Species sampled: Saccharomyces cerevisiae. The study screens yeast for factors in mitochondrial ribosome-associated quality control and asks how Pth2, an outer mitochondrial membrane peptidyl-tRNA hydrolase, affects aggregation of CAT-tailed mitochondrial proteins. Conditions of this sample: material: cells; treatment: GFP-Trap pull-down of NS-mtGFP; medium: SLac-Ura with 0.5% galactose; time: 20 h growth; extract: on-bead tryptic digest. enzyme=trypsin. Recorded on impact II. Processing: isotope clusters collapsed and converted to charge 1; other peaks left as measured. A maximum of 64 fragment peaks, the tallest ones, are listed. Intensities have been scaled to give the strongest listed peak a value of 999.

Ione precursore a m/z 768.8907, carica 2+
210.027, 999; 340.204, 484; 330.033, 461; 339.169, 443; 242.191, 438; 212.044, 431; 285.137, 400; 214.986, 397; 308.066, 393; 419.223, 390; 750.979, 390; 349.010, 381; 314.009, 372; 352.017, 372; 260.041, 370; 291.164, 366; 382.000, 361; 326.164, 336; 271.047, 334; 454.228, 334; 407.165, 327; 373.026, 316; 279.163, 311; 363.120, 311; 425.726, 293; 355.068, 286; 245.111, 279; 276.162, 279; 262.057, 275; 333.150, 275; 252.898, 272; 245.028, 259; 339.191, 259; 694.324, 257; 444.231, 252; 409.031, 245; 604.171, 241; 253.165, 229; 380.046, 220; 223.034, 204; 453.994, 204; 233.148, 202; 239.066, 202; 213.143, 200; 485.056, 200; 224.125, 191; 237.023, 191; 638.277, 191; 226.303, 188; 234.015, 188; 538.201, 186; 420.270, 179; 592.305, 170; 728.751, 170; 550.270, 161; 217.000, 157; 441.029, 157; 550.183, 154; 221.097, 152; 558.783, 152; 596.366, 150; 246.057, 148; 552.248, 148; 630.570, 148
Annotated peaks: 291.16 is y3+ +SGK; 419.22 is y5+ +AG; 550.27 is y6+ +M
Call: [Acetyl]-SLSTIIC[Carbamidomethyl]IGMAGSGK
How sure: tentative, 40%
Other candidates: SLSTIIC[Carbamidomethyl]IGMAGSGK[Acetyl], doubtful, 20%; something else, tentative, 40%
The site of the modification is ambiguous.
Observed mass: 1535.767 Da